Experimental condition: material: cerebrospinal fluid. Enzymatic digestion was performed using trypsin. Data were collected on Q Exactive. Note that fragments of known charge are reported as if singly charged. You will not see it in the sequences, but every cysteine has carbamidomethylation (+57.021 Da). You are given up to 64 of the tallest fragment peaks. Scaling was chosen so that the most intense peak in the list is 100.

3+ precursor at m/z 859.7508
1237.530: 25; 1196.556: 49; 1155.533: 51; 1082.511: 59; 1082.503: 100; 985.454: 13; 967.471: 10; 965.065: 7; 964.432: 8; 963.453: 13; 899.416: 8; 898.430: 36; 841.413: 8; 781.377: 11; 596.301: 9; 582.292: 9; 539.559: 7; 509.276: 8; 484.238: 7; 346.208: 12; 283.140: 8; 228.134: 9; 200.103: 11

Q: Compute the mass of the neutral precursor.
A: The neutral mass is 2576.231 Da, from (m/z − 1.00728) × 3.

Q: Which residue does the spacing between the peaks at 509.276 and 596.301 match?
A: With a residue mass of 87.032, serine (S) matches the gap of 87.025.

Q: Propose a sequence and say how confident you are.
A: QAPGQGLEWMGIINPSGGSTSYAQK
Est. probability: 99%
Lower-ranked matches: none in contention

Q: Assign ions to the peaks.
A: 200.103 (b2); 228.134 (int IN); 283.140 (int PGQ); 346.208 (y3); 509.276 (y4); 582.292 (int PGQGLE); 596.301 (y5); 781.377 (b8); 841.413 (y8); 898.430 (y9); 963.453 (y18^2); 967.471 (b9); 985.454 (y10); 1082.511 (y11); 1155.533 (b11); 1196.556 (y12)

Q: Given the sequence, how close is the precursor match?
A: That is an error of -0.9 ppm, since the calculated m/z is 859.7516.

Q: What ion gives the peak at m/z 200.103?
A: m/z 200.103 corresponds to b2, i.e. the first 2 residues (QA), charge 1+.

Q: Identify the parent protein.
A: Immunoglobulin heavy variable 1-46 (IGHV1-46, P01743), residues 58 to 82.